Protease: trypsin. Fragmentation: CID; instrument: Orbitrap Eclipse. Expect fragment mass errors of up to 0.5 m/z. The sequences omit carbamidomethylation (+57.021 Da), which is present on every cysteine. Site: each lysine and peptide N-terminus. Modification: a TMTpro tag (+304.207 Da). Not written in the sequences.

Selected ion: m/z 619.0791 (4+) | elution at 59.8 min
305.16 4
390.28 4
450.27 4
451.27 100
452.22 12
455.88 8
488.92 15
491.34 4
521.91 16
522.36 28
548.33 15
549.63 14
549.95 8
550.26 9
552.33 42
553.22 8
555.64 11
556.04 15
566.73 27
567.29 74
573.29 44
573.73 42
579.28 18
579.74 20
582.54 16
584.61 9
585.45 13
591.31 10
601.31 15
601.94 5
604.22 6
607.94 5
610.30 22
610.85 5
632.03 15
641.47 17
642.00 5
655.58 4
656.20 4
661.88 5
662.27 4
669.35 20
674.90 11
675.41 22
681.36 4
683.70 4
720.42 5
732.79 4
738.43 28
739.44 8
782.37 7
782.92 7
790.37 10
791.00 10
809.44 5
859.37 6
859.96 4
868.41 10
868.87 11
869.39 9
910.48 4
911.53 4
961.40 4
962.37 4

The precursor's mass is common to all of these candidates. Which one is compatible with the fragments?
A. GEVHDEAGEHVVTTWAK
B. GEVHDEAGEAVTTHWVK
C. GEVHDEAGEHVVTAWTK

GEVHDEAGEHVVTAWTK, candidate C. b and y ion matches: 16 for A, 11 for B and 21 for C.

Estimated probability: 99%
Assignments: y1 451.27; y2 552.33; y3 738.43; y4 809.44; y5 910.48; b2 491.34; b8^2+ 550.26; b11^2+ 732.79; b12^2+ 782.37; b14^2+ 868.87; b15^2+ 961.40; b15^3+ 641.47; y3-H2O 720.42; y5^2+ or b10^3+ 455.88; b7^2+ or b12^3+ 521.91; y1 iso1 452.22; y2 iso1 553.22; y3 iso1 739.44